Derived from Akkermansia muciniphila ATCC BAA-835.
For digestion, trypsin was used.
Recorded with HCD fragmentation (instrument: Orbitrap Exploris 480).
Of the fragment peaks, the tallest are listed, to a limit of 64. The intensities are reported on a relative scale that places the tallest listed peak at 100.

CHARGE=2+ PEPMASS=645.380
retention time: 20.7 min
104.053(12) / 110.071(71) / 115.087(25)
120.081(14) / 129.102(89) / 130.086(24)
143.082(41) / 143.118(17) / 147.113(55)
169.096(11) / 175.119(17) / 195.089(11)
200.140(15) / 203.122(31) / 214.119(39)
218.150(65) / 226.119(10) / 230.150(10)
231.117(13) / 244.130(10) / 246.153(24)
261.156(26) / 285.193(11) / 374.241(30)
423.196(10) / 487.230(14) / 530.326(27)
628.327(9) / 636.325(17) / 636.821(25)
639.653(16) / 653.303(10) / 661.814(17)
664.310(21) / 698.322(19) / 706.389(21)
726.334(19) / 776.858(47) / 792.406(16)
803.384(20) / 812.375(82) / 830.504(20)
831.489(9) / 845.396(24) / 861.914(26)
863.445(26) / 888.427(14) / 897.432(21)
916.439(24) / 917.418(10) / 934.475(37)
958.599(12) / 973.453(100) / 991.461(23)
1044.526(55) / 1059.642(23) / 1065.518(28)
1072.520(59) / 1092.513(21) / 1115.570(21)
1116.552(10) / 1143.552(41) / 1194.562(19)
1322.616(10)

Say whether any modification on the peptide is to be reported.
Nope.

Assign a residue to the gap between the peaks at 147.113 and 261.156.
The distance between the peaks is 114.043, which fits the residue mass of asparagine (N), 114.043.

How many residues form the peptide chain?
The peptide has 11 residues.

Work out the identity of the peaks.
y1 147.113, y2 261.156, y3 374.241, y7 830.504, y8 958.599, y9 1059.642, y9++ 530.326, b2 231.117, y1-H2O 129.102, y1-NH3 130.086, y2-NH3 244.130, a2 203.122, immonium M 104.053

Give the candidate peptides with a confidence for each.
MVTKELTIINK - 99%
Apparently also in the isolation window: AAAVATEQEMAAKTQEMR [z=3] - b2 143.082, y1 175.119, b3 214.119, y5 664.310, y6 792.406, y7 863.445, y8 934.475, y9 1065.518, y10 1194.562, y11 1322.616